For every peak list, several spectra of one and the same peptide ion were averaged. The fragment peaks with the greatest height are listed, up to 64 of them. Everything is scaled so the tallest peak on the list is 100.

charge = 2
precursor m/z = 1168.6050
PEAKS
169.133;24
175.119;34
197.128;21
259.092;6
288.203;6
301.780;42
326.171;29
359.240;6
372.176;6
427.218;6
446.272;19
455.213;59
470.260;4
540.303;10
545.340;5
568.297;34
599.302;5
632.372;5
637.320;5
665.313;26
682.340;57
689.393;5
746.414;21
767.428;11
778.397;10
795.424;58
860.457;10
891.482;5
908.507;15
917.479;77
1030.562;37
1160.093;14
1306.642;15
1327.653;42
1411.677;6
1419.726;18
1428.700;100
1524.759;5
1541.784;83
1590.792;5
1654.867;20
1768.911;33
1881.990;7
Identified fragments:
mz,ion
175.119,y1
288.203,y2
359.240,y3
446.272,y4
545.340,y5
632.372,y6
689.393,y7
746.414,y8
860.457,y9
917.479,y10
1030.562,y11
1327.653,y13
1428.700,y14
1541.784,y15
1654.867,y16
1768.911,y17
1881.990,y18
197.128,b2
326.171,b3
455.213,b4
568.297,b5
682.340,b6
795.424,b7
908.507,b8
1306.642,b11
1419.726,b12
1590.792,b14
1411.677,y14-NH3
1524.759,y15-NH3
665.313,b6-NH3
778.397,b7-NH3
891.482,b8-NH3
169.133,a2
427.218,a4
540.303,a5
767.428,a7
1160.093,precursor-NH3^2
259.092,internal EE
372.176,internal EEL
470.260,internal ELNI
Best hit: PVEELNIITC[Carbamidomethyl]HLGNGGSVSAIR
Posterior probability: 99%
Calculated mass: 2335.1954 Da
Backbone bonds with an ion: 19 of 21
Stretches of unproven order: P1-V2, C10-H11

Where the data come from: Species of origin: Escherichia coli. Ions fragmented via HCD.